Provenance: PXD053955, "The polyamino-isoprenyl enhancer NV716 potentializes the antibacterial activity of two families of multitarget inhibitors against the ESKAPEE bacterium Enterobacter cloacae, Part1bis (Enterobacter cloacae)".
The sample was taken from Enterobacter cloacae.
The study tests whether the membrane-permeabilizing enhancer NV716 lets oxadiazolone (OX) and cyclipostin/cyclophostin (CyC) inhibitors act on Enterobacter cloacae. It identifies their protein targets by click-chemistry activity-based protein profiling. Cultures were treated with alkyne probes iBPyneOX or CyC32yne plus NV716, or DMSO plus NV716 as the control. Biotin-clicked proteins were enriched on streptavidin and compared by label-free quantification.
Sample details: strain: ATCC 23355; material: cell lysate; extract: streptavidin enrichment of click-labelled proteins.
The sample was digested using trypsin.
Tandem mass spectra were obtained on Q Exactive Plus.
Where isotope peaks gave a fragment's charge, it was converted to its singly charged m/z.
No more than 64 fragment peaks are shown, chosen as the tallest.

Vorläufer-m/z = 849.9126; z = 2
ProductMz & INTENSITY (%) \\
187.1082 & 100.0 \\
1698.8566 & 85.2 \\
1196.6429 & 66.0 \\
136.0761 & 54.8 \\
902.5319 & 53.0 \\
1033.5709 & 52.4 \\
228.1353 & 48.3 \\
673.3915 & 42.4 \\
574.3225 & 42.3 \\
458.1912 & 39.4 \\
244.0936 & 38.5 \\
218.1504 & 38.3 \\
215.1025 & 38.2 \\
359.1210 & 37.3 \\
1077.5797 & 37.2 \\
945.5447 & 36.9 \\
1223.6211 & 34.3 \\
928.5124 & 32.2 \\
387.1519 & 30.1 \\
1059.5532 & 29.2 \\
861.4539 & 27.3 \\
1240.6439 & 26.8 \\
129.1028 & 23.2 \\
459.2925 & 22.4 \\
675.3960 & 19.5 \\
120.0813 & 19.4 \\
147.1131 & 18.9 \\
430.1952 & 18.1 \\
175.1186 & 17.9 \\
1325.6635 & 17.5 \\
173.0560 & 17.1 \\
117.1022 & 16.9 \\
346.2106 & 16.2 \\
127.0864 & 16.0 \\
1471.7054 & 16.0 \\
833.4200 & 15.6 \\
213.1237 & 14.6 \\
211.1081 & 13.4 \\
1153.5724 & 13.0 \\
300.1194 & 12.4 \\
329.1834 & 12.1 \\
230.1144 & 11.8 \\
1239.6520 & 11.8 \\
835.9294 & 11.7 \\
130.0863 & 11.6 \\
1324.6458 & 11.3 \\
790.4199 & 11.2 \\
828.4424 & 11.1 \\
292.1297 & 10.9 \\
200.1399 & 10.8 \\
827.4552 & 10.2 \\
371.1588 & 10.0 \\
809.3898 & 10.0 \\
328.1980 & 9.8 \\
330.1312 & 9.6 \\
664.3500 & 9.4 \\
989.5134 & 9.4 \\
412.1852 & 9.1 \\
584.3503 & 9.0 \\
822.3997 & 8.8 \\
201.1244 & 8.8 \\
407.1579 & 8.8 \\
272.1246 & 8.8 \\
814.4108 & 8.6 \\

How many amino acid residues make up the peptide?
It has 16 residues.

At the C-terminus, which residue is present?
Lysine, K.

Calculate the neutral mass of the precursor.
With 1.00728 as the proton mass, (m/z − 1.00728) × 2 = 1697.811 Da.

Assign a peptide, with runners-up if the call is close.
{"VQFGDYQAN(+0.98)GVMAVAK": "98%"}

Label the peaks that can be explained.
Imm-F 120.0813
y1-H2O 129.1028
y1-NH3 130.0863
Imm-Y 136.0761
y1 147.1131
a2 200.1399
y2-NH3 201.1244
b2-NH3 211.1081
y2 218.1504
b2 228.1353
internal AN(+0.98)G 244.0936
internal N(+0.98)GV 272.1246
internal DYQ 407.1579
y7 675.3960
y8 790.4199
y9 861.4539
y10 989.5134
y13 1324.6458
y14 1471.7054